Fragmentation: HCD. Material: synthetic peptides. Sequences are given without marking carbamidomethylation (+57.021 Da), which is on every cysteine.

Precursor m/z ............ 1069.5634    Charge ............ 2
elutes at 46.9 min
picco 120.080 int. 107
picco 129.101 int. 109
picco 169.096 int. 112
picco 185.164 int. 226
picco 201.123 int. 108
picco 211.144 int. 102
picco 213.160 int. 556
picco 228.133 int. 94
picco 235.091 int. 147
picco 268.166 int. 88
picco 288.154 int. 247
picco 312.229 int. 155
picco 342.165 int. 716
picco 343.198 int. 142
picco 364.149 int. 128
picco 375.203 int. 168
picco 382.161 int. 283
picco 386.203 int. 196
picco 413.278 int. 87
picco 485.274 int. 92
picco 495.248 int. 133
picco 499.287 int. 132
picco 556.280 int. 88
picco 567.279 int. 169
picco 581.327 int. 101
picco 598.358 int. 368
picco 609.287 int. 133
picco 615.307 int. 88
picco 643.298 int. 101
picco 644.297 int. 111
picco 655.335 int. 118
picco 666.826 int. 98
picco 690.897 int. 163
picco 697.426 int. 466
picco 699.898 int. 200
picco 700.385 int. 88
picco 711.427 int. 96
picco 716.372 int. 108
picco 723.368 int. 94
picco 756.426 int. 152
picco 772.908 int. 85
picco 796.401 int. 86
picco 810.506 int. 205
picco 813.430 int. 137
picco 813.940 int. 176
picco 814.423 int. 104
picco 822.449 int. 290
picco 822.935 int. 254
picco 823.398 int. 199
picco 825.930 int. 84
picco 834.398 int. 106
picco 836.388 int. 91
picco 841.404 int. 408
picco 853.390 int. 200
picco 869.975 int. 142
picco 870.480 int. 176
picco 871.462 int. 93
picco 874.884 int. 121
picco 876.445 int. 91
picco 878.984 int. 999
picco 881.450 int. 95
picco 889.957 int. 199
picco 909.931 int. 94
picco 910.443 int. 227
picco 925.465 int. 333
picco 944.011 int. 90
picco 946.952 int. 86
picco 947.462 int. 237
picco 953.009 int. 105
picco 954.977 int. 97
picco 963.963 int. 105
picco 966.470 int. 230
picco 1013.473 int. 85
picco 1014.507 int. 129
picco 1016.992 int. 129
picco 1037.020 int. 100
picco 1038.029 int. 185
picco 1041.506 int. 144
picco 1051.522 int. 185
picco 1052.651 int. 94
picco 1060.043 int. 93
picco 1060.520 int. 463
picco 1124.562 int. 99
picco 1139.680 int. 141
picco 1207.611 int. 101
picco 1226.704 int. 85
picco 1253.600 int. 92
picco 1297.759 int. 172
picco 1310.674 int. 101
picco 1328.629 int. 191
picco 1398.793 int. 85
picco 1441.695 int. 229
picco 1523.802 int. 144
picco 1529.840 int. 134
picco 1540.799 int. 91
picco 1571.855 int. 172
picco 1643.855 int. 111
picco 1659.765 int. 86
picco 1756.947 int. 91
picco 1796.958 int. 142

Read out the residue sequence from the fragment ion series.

The 2+ precursor at m/z 1069.5634 corresponds to a neutral mass of 2137.112 Da.

y ladder, read from the C-terminal end, beginning with water plus a proton (19.018):
y2 235.091: +216.073 = a gap that could be D + T, or E + S
y3 382.161: +147.070 = F
y4 495.248: +113.087 = L/I
y5 609.287: +114.039 = N
y 1328.629: +719.342 = unidentified residues
y 1441.695: +113.066 = L/I
MH+ - last y ion: 696.42 = unidentified residues

b fragments, read from the N-terminus, starting with one proton (1.007):
b2 213.160: +212.153 = a gap that could be L/I + V
b3 312.229: +99.069 = V
b4 413.278: +101.049 = T
b6 598.358: +185.080 = a gap that could be A + N, or G + Q
b7 697.426: +99.068 = V
b8 810.506: +113.080 = L/I
b10 1052.651: +242.145 = a gap that could be E + L/I, or K + N
b11 1139.680: +87.029 = S
b12 1226.704: +87.024 = S
b13 1297.759: +71.055 = A
b14 1398.793: +101.034 = T
b15 1529.840: +131.047 = M
b17 1756.947: +227.107 = a gap that could be L/I + N, or Q + V
MH+ less water exceeds the last b ion by 363.16, corresponding to unidentified residues

Together the steps give {212.153}VT{185.080}VL{242.145}SSATMNLF{216.073}, with each open stretch written as its mass. Read L as L or I.

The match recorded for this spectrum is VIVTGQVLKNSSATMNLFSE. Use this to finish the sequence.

212.153 = VI (calculated 212.152)
185.080 = GQ (calculated 185.080)
242.145 = KN (calculated 242.138)
216.073 = SE (calculated 216.075)
Peptide mass: 2137.109 Da (calculated).

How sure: 99%
Fragment ions: 120.080 = immonium F, 185.164 = a2, 201.123 = int. VT, 213.160 = b2, 228.133 = int. QV, 235.091 = y2, 312.229 = b3, 364.149 = y3-H2O, 375.203 = int. NLF, 382.161 = y3, 386.203 = int. VTGQ, 413.278 = b4, 495.248 = y4, 581.327 = b6-NH3, 598.358 = b6, 609.287 = y5, 690.897 = b14-H2O++, 697.426 = b7, 699.898 = b14++, 756.426 = b15-H2O++, 810.506 = b8, 813.430 = b16-H2O++, 813.940 = b16-NH3++, 822.449 = b16++, 869.975 = b17-H2O++, 870.480 = b17-NH3++, 878.984 = b17++, 944.011 = b18-NH3++, 954.977 = y18-NH3++, 1052.651 = b10, 1139.680 = b11, 1226.704 = b12, 1297.759 = b13, 1328.629 = y12, 1398.793 = b14, 1441.695 = y13, 1529.840 = b15, 1643.855 = b16, 1756.947 = b17